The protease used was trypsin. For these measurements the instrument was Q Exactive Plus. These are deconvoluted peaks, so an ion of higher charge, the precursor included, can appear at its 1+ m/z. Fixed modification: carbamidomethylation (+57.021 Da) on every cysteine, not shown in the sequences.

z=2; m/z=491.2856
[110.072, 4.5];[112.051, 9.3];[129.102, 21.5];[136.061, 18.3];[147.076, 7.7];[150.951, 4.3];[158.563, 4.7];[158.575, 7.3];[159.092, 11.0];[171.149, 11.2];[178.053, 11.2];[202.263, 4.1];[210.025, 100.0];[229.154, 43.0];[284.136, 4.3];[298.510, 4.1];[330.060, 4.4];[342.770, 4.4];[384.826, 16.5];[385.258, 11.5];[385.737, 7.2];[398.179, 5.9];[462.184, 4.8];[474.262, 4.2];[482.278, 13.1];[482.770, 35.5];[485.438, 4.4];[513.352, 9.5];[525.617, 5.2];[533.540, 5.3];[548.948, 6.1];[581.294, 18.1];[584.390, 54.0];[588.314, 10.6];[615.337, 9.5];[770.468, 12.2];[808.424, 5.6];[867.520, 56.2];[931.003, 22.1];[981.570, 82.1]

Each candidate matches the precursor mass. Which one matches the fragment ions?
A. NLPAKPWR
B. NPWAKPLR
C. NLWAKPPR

B fits best. For the b and y ions, the match counts are 1 for A, 7 for B and 1 for C.

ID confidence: 99%
Explained peaks: [(159.092, "immonium W"), (385.258, "y3"), (385.737, "y6++"), (398.179, "b3"), (482.278, "precursor-H2O++"), (482.770, "precursor-NH3++"), (513.352, "y4"), (584.390, "y5"), (770.468, "y6"), (867.520, "y7"), (981.570, "precursor")]